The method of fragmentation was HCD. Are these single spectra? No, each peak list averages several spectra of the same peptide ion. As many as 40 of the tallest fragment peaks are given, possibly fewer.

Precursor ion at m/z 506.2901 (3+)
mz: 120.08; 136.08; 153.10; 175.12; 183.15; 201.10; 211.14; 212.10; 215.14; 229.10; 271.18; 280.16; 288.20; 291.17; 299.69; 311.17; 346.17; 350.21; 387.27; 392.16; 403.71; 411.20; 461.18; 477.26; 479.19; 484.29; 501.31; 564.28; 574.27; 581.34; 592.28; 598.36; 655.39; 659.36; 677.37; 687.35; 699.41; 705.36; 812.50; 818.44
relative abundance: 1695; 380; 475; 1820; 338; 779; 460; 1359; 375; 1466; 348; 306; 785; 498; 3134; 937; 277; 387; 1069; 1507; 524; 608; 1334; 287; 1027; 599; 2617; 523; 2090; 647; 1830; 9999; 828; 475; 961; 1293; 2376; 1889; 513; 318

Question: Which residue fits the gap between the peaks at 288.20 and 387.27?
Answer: The spacing of 99.07 matches valine (V), whose residue mass is 99.07.

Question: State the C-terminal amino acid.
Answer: It is arginine (R).

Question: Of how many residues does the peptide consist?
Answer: Peptide length = 13 residues.

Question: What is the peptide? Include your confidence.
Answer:
1. IPMYSIITPNVLR	high, 99%

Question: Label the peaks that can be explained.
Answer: {"136.08": "imm. Y", "175.12": "y1+", "183.15": "a2+", "201.10": "int. PM-CO", "211.14": "b2+", "212.10": "int. PN", "215.14": "int. IT", "229.10": "int. PM", "271.18": "y2-NH3+", "288.20": "y2+", "291.17": "y5-NH3++", "299.69": "y5++", "311.17": "int. PNV", "350.21": "y6++", "387.27": "y3+", "392.16": "int. PMY", "477.26": "int. YSII", "479.19": "int. PMYS", "484.29": "y4-NH3+", "501.31": "y4+", "564.28": "a5+", "574.27": "b5-H2O+", "581.34": "y5-NH3+", "592.28": "b5+", "598.36": "y5+", "677.37": "a6+", "687.35": "b6-H2O+", "699.41": "y6+", "705.36": "b6+", "812.50": "y7+", "818.44": "b7+"}

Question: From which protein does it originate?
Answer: Complement C3 (C3, P01027), residues 25 to 37.

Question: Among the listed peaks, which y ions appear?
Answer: y1, y2, y3, y4, y5, y6 and y7.

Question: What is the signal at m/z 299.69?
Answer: The ion y5++ gives the peak at m/z 299.69; it corresponds to the last 5 residues (PNVLR), charge 2+.

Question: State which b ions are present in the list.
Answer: b2, b5, b6 and b7.